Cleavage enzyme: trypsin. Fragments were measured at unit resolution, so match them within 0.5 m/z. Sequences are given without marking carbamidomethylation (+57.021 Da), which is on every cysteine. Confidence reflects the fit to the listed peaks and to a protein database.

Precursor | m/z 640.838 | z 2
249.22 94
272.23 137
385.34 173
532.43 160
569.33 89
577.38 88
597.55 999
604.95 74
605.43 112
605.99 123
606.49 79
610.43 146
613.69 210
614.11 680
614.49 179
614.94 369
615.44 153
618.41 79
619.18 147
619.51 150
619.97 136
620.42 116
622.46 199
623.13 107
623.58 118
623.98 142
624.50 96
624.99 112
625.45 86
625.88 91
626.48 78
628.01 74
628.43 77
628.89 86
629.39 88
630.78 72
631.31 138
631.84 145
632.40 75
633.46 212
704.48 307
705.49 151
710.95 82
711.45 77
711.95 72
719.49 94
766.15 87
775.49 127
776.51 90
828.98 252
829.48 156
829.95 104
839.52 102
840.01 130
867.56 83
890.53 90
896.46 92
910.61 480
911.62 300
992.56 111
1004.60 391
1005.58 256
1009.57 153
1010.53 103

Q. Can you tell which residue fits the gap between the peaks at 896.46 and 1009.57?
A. A residue mass of 113.08, that of leucine or isoleucine (L/I), matches the observed gap of 113.11.

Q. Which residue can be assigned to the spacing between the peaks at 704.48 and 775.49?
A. The gap equals 71.01 and corresponds to alanine (A), which has a residue mass of 71.04.

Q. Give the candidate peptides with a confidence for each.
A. YINDAATFLPR, firm, 99%

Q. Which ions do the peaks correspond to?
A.
272.23  y2
385.34  y3
532.43  y4
633.46  y5
704.48  y6
775.49  y7
890.53  y8
1004.60  y9
577.38  b5
896.46  b8
1009.57  b9
631.31  b6-NH3
992.56  b9-NH3
249.22  a2
631.84  p-H2O++
705.49  y6 isotope
1005.58  y9 isotope
1010.53  b9 isotope